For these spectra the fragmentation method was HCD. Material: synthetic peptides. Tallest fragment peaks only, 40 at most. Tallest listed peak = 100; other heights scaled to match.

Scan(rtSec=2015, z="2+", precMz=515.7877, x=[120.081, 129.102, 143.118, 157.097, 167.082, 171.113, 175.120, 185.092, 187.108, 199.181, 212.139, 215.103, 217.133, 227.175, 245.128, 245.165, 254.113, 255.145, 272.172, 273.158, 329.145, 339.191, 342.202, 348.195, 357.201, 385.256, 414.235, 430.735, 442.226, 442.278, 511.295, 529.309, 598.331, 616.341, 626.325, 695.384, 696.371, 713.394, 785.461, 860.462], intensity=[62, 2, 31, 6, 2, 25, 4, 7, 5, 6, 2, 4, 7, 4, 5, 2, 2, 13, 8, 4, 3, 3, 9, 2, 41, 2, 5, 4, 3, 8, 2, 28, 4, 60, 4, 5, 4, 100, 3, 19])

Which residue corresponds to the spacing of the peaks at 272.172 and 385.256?
The interval measures 113.084 and matches leucine or isoleucine (L/I), residue mass 113.084.

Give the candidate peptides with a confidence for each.
AVFPSSGLPR (99%)

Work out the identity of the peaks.
120.081 [immonium F]; 143.118 [a2+]; 157.097 [internal PS-CO]; 167.082 [internal PS-H2O]; 171.113 [b2+]; 175.120 [y1+]; 185.092 [internal PS]; 217.133 [internal FP-CO]; 245.128 [internal FP]; 255.145 [y2-NH3+]; 272.172 [y2+]; 329.145 [internal PSSG]; 348.195 [y7-H2O++]; 357.201 [y7++]; 385.256 [y3+]; 430.735 [y8++]; 442.278 [y4+]; 511.295 [y5-H2O+]; 529.309 [y5+]; 598.331 [y6-H2O+]; 616.341 [y6+]; 695.384 [y7-H2O+]; 696.371 [y7-NH3+]; 713.394 [y7+]; 860.462 [y8+]

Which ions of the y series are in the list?
y1, y2, y3, y4, y5, y6, y7 and y8.

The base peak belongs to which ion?
The ion observed at m/z 713.394 is y7+. It represents the last 7 residues (PSSGLPR), charge 1+.